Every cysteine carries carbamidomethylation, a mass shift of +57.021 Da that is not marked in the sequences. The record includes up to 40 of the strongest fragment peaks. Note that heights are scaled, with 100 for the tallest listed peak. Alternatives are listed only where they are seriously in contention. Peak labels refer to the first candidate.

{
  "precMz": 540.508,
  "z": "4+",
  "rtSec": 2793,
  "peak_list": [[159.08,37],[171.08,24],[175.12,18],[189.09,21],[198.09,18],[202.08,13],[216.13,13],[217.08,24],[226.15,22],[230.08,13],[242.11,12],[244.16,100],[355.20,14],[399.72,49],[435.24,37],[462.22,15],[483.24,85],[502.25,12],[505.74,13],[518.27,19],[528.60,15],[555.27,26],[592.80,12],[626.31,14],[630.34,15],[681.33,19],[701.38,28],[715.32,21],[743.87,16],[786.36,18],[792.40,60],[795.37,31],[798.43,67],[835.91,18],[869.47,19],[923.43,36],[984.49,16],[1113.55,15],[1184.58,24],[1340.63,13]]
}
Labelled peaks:
244.16,y2+ +PK
502.25,y4+ +EE
630.34,y5+ +K
701.38,y6+ +A
798.43,y7+ +P
399.72,y7++
869.47,y8+ +A
435.24,y8++
984.49,y9+ +D
1113.55,y10+ +E
1184.58,y11+ +A
592.80,y11++
743.87,y14++ +SSK
792.40,y15++ +P
528.60,y15+++
835.91,y16++ +S
159.08,b2+ +AS
226.15,y2-H2O+
355.20,y3-H2O+
242.11,b3-H2O+
171.08,internal ST-H2O
189.09,internal ST
202.08,internal NS
216.13,internal SK
217.08,internal TD
230.08,internal DN
555.27,internal PAKEE
Proposed peptide: ASTDNSPSSKAEDAPAKEEPK
Reliability: very strong, 99%
Mods: none
Elemental formula: C88H143N25O38
Calculated mass: 2158.0026 Da
Share of listed intensity explained: 69%
Cleavages seen: 13 of 20
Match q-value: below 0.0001
Order taken from the database: A1-S2, T3-N5, S8-K10, P20-K21

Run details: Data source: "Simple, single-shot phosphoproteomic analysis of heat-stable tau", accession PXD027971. The study's record names Macaca mulatta and Rattus norvegicus. Conditions of this sample: material: dorsolateral prefrontal cortex; time: 15.5 years of age; age group: young; extract: heat-stable fraction, total lysate (unenriched). The digesting enzyme was trypsin. Spectra from Q Exactive.